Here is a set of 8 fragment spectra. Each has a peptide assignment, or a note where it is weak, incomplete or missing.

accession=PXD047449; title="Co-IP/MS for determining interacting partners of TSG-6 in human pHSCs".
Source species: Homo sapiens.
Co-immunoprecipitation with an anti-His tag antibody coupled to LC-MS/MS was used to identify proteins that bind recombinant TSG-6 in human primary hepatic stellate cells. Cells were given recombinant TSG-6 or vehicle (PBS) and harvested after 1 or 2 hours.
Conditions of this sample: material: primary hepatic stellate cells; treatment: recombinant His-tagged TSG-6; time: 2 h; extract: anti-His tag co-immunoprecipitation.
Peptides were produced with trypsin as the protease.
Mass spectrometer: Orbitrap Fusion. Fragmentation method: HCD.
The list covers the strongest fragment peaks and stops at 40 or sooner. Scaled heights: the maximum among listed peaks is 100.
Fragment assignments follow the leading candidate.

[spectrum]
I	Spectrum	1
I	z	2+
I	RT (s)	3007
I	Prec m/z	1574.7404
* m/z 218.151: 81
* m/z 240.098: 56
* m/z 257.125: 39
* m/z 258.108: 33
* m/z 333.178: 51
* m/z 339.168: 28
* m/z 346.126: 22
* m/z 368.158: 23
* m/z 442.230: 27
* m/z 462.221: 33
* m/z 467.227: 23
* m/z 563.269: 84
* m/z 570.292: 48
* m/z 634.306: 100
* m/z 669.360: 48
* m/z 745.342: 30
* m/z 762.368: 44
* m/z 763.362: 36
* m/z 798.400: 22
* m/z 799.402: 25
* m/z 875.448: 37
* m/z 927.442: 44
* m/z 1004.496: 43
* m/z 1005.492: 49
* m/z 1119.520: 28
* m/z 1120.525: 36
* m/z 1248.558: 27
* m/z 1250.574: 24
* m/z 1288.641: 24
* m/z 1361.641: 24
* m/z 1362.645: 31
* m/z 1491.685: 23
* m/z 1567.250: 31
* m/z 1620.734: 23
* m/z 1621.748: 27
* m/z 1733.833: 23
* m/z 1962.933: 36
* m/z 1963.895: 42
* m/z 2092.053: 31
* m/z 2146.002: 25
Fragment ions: 218.151 y(2) +AK, 333.178 y(3) +D, 462.221 y(4) +E, 563.269 y(5) +T, 634.306 y(6) +A, 762.368 y(7) +Q, 875.448 y(8) +L, 1004.496 y(9) +E, 1119.520 y(10) +D, 1248.558 y(11) +E, 1361.641 y(12) +L, 442.230 b(4), 570.292 b(5) +Q, 669.360 b(6) +V, 798.400 b(7) +E, 927.442 b(8) +E, 745.342 y(7)-NH3, 240.098 internal-EQ-H2O, 257.125 internal-QQ, 258.108 internal-EQ, 346.126 internal-TED, 1005.492 y(9) 13C, 1120.525 y(10) 13C, 1362.645 y(12) 13C
Call: ALEQQVEEMKTQ[Deamidated]LEELEDELQATEDAK (confidence 30%); else ALEQQVEEMKTQLEELEDELQATEDAK with an M+1 precursor (confidence 5%)
A deamidated peptide is hard to tell from a heavier isotope of the unmodified one.

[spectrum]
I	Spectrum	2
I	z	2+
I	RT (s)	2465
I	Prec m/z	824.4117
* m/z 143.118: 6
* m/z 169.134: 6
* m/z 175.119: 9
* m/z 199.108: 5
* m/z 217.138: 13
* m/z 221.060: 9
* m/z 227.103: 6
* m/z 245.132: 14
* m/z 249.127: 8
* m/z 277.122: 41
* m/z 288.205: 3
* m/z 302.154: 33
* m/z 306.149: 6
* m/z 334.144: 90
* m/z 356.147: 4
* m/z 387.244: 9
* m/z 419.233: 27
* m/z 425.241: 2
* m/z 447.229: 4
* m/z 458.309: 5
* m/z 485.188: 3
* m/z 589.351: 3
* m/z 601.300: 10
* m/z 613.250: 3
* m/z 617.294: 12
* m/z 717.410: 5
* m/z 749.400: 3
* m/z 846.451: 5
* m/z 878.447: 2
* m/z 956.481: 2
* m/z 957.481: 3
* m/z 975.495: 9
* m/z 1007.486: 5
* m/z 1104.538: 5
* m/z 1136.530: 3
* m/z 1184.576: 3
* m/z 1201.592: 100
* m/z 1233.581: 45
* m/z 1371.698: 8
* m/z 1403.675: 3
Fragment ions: 175.119 y(1) +R, 288.205 y(2) +L, 458.309 y(4) +GL, 589.351 y(5) +M, 717.410 y(6) +Q, 846.451 y(7) +E, 975.495 y(8) +E, 1104.538 y(9) +E, 1201.592 y(10) +P, 601.300 y(10)++, 1371.698 y(12) +GI, 277.122 b(2) +IM[Dioxidation], 334.144 b(3) +G, 447.229 b(4) +I, 957.481 y(8)-H2O, 1184.576 y(10)-NH3, 249.127 a(2), 306.149 a(3), 419.233 a(4), 199.108 internal-PE-CO, 221.060 internal-M[Dioxidation]G, 227.103 internal-PE, 302.154 internal-MGL, 356.147 internal-PEE, 485.188 internal-PEEE, 613.250 internal-PEEEQ
Call: IM[Dioxidation]GIPEEEQMGLLR (confidence 85%)
Mods: dioxidation on M2
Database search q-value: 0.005

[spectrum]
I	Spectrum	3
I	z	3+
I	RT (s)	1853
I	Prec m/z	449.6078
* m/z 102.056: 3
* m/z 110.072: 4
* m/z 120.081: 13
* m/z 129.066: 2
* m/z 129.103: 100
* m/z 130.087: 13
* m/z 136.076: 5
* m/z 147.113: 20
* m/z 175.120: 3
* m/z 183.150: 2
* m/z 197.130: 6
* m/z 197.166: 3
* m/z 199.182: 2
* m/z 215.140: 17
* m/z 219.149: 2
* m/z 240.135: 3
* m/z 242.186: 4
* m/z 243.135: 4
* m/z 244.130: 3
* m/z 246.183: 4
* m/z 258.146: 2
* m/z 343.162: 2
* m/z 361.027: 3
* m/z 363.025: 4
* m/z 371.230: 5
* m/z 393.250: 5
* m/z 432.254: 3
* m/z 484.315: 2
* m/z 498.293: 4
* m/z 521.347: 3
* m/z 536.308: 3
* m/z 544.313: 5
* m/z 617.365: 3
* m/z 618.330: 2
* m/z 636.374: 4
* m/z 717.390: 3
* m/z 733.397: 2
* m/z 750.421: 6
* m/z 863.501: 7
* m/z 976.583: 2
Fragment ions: 147.113 y(1) +K, 750.421 y(6), 863.501 y(7) +L, 432.254 y(7)++, 976.583 y(8) +L, 617.365 y(10)++ +KE, 242.186 b(2) +LK, 371.230 b(3) +E, 484.315 b(4) +L, 544.313 b(9)++, 129.103 y(1)-H2O, 130.087 y(1)-NH3, 733.397 y(6)-NH3, 102.056 imm. E
Call: LKELLTM[Oxidation]LQ[Deamidated]LK (confidence 95%)
Mods: oxidation on M7 and deamidation on Q9
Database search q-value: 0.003

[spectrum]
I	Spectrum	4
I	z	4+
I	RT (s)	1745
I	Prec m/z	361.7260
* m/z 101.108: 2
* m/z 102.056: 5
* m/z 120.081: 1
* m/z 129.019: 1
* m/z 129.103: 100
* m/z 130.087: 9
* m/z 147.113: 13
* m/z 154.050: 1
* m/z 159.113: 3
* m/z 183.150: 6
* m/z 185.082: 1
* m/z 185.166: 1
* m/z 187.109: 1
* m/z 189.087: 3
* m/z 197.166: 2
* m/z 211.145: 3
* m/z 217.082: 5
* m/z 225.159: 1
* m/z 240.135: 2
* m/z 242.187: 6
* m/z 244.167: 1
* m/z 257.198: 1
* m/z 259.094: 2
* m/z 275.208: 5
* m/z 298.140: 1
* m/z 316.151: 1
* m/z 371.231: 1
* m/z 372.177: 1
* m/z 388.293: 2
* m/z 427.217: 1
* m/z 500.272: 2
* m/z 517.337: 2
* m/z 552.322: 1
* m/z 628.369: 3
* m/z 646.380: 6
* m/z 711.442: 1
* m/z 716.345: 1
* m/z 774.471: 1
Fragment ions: 147.113 y(1) +K, 275.208 y(2) +K, 388.293 y(3) +L, 129.103 y(1)-H2O, 130.087 y(1)-NH3, 257.198 y(2)-H2O, 101.108 a(1)
Call: KPC[Propionamide]KNLLSTLKK (confidence 45%)

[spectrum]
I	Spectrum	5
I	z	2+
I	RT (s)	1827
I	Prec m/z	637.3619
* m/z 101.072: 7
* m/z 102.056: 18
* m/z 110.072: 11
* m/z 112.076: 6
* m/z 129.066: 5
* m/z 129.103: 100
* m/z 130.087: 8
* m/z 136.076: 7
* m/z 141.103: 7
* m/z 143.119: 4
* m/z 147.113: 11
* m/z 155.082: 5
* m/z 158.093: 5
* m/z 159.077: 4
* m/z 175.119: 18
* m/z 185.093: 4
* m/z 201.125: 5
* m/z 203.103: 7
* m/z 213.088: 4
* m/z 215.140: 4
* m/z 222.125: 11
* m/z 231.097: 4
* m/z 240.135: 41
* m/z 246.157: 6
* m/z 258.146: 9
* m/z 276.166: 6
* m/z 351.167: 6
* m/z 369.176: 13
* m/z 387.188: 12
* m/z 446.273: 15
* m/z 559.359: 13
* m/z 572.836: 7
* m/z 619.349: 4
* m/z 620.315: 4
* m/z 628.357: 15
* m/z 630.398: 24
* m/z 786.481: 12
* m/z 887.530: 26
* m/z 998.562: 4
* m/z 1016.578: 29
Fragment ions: 175.119 y(1) +R, 246.157 y(2) +A, 446.273 y(4) +SL, 559.359 y(5) +L, 630.398 y(6) +A, 786.481 y(7) +K[Formyl], 887.530 y(8) +T, 1016.578 y(9) +E, 572.836 y(10)++ +K, 258.146 b(2) +EK, 387.188 b(3) +E, 158.093 y(1)-NH3, 998.562 y(9)-H2O, 240.135 b(2)-H2O, 369.176 b(3)-H2O, 102.056 a(1), 628.357 prec-H2O++, 201.125 internal-LS, 203.103 internal-ET-CO, 213.088 internal-ET-H2O, 231.097 internal-ET
Call: EKETK[Formyl]ALSLAR (confidence 85%)
Mods: formylation on K5
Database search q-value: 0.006

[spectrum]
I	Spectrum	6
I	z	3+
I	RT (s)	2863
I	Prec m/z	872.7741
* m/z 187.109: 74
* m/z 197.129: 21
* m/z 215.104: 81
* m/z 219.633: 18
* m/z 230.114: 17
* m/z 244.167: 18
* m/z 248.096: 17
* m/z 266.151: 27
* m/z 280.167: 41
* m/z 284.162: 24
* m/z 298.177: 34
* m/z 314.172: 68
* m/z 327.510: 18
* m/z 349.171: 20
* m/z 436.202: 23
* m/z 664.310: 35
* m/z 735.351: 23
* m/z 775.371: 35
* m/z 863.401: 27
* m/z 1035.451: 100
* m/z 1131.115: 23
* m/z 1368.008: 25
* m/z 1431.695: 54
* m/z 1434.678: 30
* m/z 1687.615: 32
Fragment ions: 349.171 y(2) +C[Propionamide]R, 436.202 y(3) +S, 664.310 y(5) +S[Formyl]I, 735.351 y(6) +A, 863.401 y(7) +Q, 1035.451 y(9) +GD, 1431.695 y(13), 215.104 b(2) +DV, 314.172 b(3) +V, 775.371 b(7), 187.109 a(2), 197.129 internal-PV, 230.114 internal-TQ, 266.151 internal-PVS-H2O, 280.167 internal-PLS-H2O, 284.162 internal-PVS, 298.177 internal-PLS
Call: DVVMTQTPLSLPVSLGDQAS[Formyl]ISC[Propionamide]R (confidence 35%)

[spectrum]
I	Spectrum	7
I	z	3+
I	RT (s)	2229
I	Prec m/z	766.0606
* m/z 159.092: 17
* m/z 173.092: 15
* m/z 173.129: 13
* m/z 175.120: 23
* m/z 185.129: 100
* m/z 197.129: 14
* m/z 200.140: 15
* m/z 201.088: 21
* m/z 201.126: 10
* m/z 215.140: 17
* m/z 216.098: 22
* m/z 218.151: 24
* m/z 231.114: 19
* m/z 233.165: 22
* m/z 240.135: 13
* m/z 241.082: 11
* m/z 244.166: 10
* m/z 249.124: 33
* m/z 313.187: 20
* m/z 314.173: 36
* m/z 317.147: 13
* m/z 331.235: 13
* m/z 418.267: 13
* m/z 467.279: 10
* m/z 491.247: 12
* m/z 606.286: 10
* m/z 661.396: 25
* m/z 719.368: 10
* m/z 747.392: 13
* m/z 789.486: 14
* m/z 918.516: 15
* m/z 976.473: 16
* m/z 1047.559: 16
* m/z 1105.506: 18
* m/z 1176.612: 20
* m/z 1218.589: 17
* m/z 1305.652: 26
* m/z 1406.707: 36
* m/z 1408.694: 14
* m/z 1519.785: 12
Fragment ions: 218.151 y(2) +AK, 331.235 y(3) +L, 418.267 y(4) +S, 661.396 y(6) +SK[Formyl], 789.486 y(7) +K, 1047.559 y(9) +EE, 1176.612 y(10) +E, 1305.652 y(11) +E, 1406.707 y(12) +T, 1519.785 y(13) +L, 185.129 b(2) +IA, 314.173 b(3) +E, 200.140 y(2)-H2O, 201.126 y(2)-NH3, 173.092 internal-AE-CO, 197.129 internal-LT-H2O, 201.088 internal-AE, 215.140 internal-LT, 216.098 internal-TN, 231.114 internal-FT-H2O, 249.124 internal-FT, 317.147 internal-TTN
Call: IAEFTTNLTEEEEKSK[Formyl]SLAK (confidence 50%); else IAEFTTNLTEEEEKS[Formyl]KSLAK (confidence 35%)
The peaks do not settle the modification site.

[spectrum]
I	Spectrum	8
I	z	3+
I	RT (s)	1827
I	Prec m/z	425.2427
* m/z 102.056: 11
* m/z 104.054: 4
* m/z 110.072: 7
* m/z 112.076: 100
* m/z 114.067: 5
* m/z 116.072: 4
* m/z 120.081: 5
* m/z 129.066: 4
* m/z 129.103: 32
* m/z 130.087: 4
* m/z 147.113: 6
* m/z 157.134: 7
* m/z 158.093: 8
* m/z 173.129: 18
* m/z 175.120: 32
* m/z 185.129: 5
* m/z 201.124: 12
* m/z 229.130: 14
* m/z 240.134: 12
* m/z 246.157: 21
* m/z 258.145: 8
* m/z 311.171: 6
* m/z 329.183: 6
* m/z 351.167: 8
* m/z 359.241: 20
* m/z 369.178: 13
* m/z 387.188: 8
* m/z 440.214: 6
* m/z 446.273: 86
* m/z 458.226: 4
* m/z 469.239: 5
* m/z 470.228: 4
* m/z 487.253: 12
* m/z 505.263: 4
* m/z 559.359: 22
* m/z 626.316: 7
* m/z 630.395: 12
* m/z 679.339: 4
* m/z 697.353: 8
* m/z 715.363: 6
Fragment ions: 175.120 y(1) +R, 246.157 y(2) +A, 359.241 y(3) +L, 446.273 y(4) +S, 559.359 y(5) +L, 630.395 y(6) +A, 258.145 b(2) +EK, 387.188 b(3) +E, 715.363 b(6) +TK[Formyl]A, 158.093 y(1)-NH3, 229.130 y(2)-NH3, 240.134 b(2)-H2O, 369.178 b(3)-H2O, 470.228 b(4)-H2O, 626.316 b(5)-H2O, 697.353 b(6)-H2O, 102.056 a(1), 157.134 internal-AL-CO, 173.129 internal-LS-CO, 185.129 internal-AL, 201.124 internal-LS, 311.171 internal-TK[Formyl]A-H2O, 329.183 internal-TK[Formyl]A, 458.226 internal-ETK[Formyl]A
Call: EKETK[Formyl]ALSLAR (confidence 90%)
Mods: formylation on K5